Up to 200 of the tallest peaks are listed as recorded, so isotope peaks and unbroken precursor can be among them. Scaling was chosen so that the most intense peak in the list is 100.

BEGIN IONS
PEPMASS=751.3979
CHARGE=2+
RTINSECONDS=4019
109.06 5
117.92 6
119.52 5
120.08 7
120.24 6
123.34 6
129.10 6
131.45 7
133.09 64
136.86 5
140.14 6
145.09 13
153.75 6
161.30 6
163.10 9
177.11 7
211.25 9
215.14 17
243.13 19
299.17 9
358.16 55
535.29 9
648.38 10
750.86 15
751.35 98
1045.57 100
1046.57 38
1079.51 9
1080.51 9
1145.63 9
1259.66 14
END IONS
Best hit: IEDVPTQAISMGIK - 0.90
Calculated monoisotopic mass: 1500.7858 Da
Mass error: -3.0 ppm
Share of listed intensity explained: 46%
Backbone bonds with an ion: 5 of 13
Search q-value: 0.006
Organism: Streptococcus pneumoniae
Observed mass: 1500.781 Da
Residues the ladder does not order: I1-E2, P5-A8, S10-K14
Peak assignments: 535.29 y5 | 648.38 y6 +I | 1045.57 y10 | 1259.66 y12 +DV | 243.13 b2 +IE | 358.16 b3 +D | 129.10 y1-H2O | 215.14 a2 | 1046.57 y10 M+1

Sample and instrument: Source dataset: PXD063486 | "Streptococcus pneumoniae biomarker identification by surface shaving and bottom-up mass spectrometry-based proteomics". This one is from Streptococcus pneumoniae. Conditions of this sample: strain: CCUG 17113; material: intact cells (surface-shaved peptides); medium: Columbia agar with 5% horse blood; time: 18 h (stationary phase); extract: trypsin surface shaving; method: Orbitrap Fusion Lumos, DDA. The protein sample was treated with trypsin for digestion.